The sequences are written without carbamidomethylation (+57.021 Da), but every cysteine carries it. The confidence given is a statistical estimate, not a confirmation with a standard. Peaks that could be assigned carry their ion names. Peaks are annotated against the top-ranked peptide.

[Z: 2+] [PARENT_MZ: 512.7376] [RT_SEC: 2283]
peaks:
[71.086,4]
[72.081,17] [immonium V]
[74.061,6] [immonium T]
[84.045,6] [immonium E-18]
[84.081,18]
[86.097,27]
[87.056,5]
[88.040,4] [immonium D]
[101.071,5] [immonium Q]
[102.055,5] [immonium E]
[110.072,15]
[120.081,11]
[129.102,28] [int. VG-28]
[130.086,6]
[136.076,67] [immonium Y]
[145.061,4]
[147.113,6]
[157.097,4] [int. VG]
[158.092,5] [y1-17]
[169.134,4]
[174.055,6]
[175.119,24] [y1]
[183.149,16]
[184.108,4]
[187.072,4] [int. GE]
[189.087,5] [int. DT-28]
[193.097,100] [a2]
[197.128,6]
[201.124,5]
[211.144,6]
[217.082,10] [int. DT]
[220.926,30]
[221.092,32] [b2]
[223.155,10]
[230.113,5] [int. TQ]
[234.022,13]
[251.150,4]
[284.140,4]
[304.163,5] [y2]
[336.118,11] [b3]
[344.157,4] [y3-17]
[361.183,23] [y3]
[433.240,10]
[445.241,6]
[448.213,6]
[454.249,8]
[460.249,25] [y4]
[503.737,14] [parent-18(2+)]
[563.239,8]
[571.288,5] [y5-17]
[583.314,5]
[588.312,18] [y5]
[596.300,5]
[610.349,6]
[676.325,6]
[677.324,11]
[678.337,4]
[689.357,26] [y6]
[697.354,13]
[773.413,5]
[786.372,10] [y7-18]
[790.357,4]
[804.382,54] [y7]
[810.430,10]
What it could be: {"GYDTQVGER": "confident, 99%"}
PTMs: none; Formula: C42H65N13O17; Intensity explained: 63%; Bond coverage: 7 of 8

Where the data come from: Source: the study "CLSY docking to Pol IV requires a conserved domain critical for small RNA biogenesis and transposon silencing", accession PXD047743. Origin (species): Arabidopsis thaliana. Immunoprecipitation and mass spectrometry of Pol IV complexes from Arabidopsis flowers. NRPD1-3xFLAG variants (wild type, CYC to AAA, YPMF to AAAA) were expressed in nrpd1-3 mutants to test association with CLSY proteins. Non-transgenic wild type controls were used for CLSY IPs. Experimental condition: material: flowers, immunoprecipitated. The sample was digested using trypsin. MS/MS acquired on Q Exactive.